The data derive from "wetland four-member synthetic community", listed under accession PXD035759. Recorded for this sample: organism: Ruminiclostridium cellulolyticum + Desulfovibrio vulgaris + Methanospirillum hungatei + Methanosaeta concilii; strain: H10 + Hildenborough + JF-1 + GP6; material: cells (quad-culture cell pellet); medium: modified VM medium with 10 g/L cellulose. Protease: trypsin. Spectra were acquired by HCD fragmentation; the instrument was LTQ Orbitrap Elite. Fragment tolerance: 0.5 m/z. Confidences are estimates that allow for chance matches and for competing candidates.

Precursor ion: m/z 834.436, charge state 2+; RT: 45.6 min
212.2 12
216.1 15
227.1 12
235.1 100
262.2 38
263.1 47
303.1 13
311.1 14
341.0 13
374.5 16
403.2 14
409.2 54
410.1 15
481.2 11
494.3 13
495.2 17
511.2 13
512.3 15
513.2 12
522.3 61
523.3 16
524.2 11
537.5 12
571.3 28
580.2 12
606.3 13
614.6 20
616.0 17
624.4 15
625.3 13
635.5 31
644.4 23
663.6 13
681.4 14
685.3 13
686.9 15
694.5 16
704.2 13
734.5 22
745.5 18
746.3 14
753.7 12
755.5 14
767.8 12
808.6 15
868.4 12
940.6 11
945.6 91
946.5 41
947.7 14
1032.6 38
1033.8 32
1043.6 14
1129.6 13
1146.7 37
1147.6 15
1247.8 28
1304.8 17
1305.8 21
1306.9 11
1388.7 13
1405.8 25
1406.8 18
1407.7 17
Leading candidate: VYTGTNSPNVLLFDK
Certainty: very high
Elemental formula: C76H118N18O24
Monoisotopic mass: 1666.8566 Da
Explained intensity: 54%
Backbone bonds with an ion: 10 of 14
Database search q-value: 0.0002
Protein: Uncharacterized protein (Ccel_0835, B8I8H9)
Residues: 172-186
Precursor neutral mass: 1666.857 Da
Residues whose order the peaks leave open: V1-Y2, P8-N9, D14-K15
Interpreted peaks:
a2 235.1
y2 262.2
b2 263.1
b4-H2O 403.2
y3 409.2
y3 iso1 410.1
a5 494.3
y4 or b5 522.3
y11²⁺ 624.4
y5 635.5
y6 734.5
y8 945.6
y8 iso1 946.5
y9 1032.6
y9 iso1 1033.8
b11-NH3 or y10-NH3 1129.6
y10 1146.7
y10 iso1 1147.6
y11 1247.8
y12 1304.8
y13 1405.8